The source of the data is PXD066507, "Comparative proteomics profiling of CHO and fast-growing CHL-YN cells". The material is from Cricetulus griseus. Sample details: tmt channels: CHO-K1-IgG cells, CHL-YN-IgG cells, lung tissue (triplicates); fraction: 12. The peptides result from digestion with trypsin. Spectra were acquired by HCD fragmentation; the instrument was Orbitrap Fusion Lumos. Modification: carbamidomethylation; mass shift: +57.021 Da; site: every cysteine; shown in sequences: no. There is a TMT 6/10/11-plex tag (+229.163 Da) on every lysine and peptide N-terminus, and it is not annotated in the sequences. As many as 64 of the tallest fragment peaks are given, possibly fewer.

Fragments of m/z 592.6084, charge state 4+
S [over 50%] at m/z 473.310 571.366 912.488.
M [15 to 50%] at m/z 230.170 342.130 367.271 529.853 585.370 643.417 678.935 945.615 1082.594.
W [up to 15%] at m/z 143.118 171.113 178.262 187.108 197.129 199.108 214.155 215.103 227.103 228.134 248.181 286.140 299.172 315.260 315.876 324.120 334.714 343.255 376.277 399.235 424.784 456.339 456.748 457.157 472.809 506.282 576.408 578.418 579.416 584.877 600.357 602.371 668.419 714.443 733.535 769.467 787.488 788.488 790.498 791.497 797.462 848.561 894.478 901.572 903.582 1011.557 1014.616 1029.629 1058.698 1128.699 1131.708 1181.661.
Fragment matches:
571.37 → b3
473.31 → y4++
912.49 → b6
367.27 → y2++
529.85 → y5++
342.13 → int(DPE)
230.17 → whole tag
643.42 → y7++
945.62 → y4
1082.59 → b8
585.37 → y6-NH3++
678.94 → y8++
376.28 → y1
456.34 → b2
1011.56 → b7
797.46 → b5
343.26 → b1
668.42 → b4
228.13 → int(VQ)
424.78 → y3++
733.54 → y2
584.88 → y6-H2O++
299.17 → int(AVQ)
227.10 → int(PE)
187.11 → int(DV-CO)
143.12 → int(VA-CO)
171.11 → int(VA)
315.26 → a1
1058.70 → y5
286.14 → int(DVA)
1181.66 → b9
324.12 → int(DPE-H2O)
215.10 → int(DV)
894.48 → b6-H2O
457.16 → int(DPED)
199.11 → int(PE-CO)
769.47 → a5
315.88 → y4+++
848.56 → y3
Plausible peptides: {"LLDPEDVAVQLPDKK": "almost certain"}
Formula: C99[13C]12H186N21[15N]3O31
Calculated mass: 2366.4029 Da
Error: +0.7 ppm
Bond coverage: 14 of 14
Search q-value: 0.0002
Residues whose order the peaks leave open: none